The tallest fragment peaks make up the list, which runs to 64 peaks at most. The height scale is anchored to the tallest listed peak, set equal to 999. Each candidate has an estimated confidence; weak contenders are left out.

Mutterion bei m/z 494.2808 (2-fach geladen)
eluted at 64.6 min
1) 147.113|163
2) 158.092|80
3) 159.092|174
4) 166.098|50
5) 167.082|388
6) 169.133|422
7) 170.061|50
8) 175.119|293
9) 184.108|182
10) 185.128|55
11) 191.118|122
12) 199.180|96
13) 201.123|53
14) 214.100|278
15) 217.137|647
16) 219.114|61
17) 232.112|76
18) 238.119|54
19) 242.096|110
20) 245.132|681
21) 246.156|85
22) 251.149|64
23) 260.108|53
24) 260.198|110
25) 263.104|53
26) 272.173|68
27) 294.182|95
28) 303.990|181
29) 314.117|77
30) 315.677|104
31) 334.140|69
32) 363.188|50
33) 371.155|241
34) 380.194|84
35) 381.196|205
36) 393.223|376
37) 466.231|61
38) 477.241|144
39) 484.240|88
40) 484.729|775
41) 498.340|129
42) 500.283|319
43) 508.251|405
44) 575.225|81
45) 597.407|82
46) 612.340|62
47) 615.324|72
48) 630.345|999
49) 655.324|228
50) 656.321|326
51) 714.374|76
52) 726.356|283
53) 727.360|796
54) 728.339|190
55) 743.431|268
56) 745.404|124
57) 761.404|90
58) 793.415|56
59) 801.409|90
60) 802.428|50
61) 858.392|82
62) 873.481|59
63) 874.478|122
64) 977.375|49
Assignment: LMIPSADLK
Chance of being right: 99%
Modifications: none
Elemental formula: C44H78N10O13S
Calculated monoisotopic mass: 986.5471 Da
Precursor mass error: -0.0 ppm
Explained intensity: 29%
Bonds covered: 5 of 8
Taxon: Bos taurus
Order not fixed by the main ion series: P4-D7
Ions assigned:
- y6, 630.35
- b2, 245.13
- a2, 217.14
- y7, 743.43
- internal PSAD, 371.16
- y1, 147.11
- y8, 874.48
- y2, 260.20
- y6++, 315.68
- internal PSADL, 484.24
- y6-H2O, 612.34

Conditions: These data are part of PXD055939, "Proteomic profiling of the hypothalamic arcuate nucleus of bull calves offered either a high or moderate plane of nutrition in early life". Sample: Bos taurus. Proteolytic enzyme: trypsin. Instrument: Q Exactive HF (fragmentation by HCD).